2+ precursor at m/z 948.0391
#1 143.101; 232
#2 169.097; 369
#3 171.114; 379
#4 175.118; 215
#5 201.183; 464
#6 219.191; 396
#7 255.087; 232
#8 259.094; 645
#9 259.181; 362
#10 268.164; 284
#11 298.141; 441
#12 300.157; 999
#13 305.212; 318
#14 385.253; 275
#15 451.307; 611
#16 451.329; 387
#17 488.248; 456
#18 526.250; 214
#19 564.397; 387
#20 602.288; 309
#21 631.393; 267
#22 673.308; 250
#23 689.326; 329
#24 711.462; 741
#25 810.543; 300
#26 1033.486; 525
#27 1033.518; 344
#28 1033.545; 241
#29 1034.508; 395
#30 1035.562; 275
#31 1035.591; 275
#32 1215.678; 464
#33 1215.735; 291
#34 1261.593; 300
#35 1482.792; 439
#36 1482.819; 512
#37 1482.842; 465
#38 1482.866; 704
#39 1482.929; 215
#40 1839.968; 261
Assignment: IGEIPAVEEFVFLK[iTRAQ8plex]
Est. probability: 99%
PTMs: an iTRAQ 8-plex tag on K14 | Calculated mass: 1894.0759 Da | Mass error: -6.4 ppm | Intensity explained: 33% | Cleavages seen: 8 of 13 | Observed mass: 1894.064 Da | Residues whose order the peaks leave open: I1-G2, P5-V7, E8-F10
Matched peaks:
  171.114 b2
  268.164 internal-PAV
  300.157 b3
  305.212 tag ion
  451.307 y1
  526.250 internal-PAVEE
  564.397 y2
  711.462 y3
  810.543 y4
  1215.678 y7
  1482.842 y10

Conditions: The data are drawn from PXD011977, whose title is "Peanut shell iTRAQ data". Taxonomy: Arachis hypogaea. Experimental condition: run type: fraction series; material: shell; extract: high-pH reversed-phase peptide fraction; itraq channels: mixed treatment conditions. Proteins were cut into peptides with trypsin. Measured on TripleTOF 5600.